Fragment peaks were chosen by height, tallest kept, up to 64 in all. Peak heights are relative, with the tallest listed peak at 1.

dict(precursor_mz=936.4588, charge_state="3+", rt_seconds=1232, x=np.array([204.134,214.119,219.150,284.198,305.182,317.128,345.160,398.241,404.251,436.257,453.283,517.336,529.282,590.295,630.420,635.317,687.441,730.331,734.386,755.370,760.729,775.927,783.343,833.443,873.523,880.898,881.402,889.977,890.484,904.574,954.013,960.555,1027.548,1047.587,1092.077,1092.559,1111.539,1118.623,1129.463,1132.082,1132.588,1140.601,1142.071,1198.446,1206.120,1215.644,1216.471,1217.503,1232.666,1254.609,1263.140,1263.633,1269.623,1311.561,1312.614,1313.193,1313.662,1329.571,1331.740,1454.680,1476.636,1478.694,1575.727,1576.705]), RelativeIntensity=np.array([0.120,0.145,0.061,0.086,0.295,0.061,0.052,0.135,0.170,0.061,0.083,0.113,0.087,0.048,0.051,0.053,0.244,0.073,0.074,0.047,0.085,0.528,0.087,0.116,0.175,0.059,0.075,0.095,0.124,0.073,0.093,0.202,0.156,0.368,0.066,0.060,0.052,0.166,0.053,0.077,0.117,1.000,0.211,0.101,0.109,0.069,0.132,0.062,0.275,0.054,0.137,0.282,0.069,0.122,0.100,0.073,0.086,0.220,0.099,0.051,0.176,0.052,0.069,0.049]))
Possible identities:
1. GDWSSHLGSSDSLFVNASSWGLLVTGK: 0.99
Mods: none
Chemical formula: C125H187N33O41
Intensity explained: 38%
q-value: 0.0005
Residues whose order the peaks leave open: G1-L7, G8-D11, S12-L13, G26-K27
Interpreted peaks: y10 = 1047.587; y3 = 305.182; y12 = 1232.666; y7 = 687.441; b13 = 1329.571; y9 = 960.555; b14 = 1476.636; y8 = 873.523; y4 = 404.251; y11 = 1118.623; b13-H2O = 1311.561; y2 = 204.134; y5 = 517.336; y13 = 1331.740; b7 = 783.343; internal GLL = 284.198; b17++ iso1 = 881.402; y12-NH3 = 1215.644; b17++ = 880.898; b11 = 1129.463; y6 = 630.420

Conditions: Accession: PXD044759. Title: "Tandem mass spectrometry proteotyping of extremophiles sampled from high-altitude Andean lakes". Environmental isolates cultivated from high-altitude Andean lakes were identified by tandem mass spectrometry proteotyping and compared with 16S rRNA gene sequencing. This dataset holds the shotgun proteome of isolate SS13, a potential new genus related to Chromatiaceae/Alteromonadaceae, searched against a Rheinheimera pan-proteome and its own genome-derived database. Conditions of this sample: organism: unclassified Chromatiaceae bacterium; strain: isolate SS13; material: cells. The protease used was trypsin. The spectra were recorded on Q Exactive HF.